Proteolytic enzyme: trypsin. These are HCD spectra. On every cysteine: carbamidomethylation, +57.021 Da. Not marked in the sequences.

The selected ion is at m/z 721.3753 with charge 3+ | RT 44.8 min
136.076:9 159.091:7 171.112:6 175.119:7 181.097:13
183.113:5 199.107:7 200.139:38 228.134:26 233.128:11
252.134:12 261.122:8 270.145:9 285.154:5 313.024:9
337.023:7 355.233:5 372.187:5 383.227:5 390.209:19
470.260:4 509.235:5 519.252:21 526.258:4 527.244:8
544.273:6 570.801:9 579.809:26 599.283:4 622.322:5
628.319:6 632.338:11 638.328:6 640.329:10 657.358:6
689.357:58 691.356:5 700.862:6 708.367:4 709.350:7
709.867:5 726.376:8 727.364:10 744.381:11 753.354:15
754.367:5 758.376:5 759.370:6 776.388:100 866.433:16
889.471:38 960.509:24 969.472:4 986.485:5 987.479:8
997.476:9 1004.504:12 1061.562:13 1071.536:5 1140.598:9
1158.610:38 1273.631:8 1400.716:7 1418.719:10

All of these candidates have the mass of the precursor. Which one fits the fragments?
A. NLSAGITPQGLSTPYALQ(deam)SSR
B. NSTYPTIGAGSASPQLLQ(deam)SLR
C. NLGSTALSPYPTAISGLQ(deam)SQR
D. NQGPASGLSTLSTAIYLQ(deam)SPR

The answer is NLGSTALSPYPTAISGLQ(deam)SQR, option C. Matched b and y ions stand at 3 for A, 1 for B, 21 for C and 2 for D.

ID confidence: 98%
Annotation:
136.076: imm. Y
171.112: int(LG)
175.119: y1
181.097: int(PT-H2O)
199.107: int(PT)
200.139: a2
228.134: b2
233.128: int(PY-CO)
252.134: int(PTA-H2O)
261.122: int(PY)
270.145: int(PTA)
285.154: b3
372.187: b4
383.227: int(PTAI)
390.209: y3
470.260: int(PTAIS)
519.252: y4
526.258: b6-H2O
527.244: b6-NH3
544.273: b6
570.801: y11-H2O^2
579.809: y11^2
632.338: y5
640.329: b7-NH3
657.358: b7
689.357: y6
700.862: y13-H2O^2
709.867: y13^2
726.376: b8-H2O
727.364: b8-NH3
744.381: b8
758.376: y7-H2O
759.370: y7-NH3
776.388: y7
889.471: y8
960.509: y9
986.485: b10-H2O
987.479: b10-NH3
1004.504: b10
1061.562: y10
1140.598: y11-H2O
1158.610: y11
1273.631: b13
1400.716: y13-H2O
1418.719: y13